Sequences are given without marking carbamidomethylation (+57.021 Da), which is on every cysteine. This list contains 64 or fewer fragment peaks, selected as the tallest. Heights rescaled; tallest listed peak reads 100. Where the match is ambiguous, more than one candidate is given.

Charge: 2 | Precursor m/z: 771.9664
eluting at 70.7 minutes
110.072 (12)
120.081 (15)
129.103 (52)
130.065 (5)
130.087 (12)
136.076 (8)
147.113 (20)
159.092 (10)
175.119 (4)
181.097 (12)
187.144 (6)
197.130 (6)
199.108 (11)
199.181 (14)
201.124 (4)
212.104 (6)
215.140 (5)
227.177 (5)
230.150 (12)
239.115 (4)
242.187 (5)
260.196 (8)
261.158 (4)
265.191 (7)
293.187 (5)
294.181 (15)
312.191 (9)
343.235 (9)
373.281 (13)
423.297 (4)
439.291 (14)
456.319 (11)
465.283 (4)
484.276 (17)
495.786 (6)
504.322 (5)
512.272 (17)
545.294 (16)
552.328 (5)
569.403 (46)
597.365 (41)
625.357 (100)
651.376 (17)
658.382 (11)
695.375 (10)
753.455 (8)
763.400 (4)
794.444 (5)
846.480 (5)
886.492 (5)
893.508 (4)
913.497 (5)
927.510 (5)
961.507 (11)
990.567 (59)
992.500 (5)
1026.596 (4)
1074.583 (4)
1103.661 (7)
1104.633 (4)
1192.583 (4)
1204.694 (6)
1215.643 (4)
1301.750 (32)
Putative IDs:
1) KIPTLPVVSFSLGGK (0.99)
Mods: none
Monoisotopic mass: 1541.9181 Da
Intensity explained: 35%
Bonds covered: 9 of 14
From protein: Napsin-A precursor (napsa, Q6PGT7)
Protein positions: 333-347
Species: Danio rerio
Assignments: 120.081 [immonium F]; 129.103 [y1-H2O]; 130.087 [y1-NH3]; 147.113 [y1]; 242.187 [b2]; 261.158 [y3]; 294.181 [internal-IPT-H2O]; 312.191 [internal-IPT]; 495.786 [y10²⁺]; 552.328 [y11²⁺]; 651.376 [y13²⁺]; 695.375 [y7]; 794.444 [y8]; 893.508 [y9]; 990.567 [y10]; 1103.661 [y11]; 1204.694 [y12]; 1301.750 [y13]

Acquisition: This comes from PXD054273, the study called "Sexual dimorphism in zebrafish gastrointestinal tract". The sample derives from Danio rerio. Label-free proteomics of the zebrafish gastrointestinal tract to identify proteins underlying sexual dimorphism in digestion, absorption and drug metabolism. Experimental condition: material: gastrointestinal tract. Protease for the digest: trypsin. MS instrument: Q Exactive HF | fragmentation: HCD.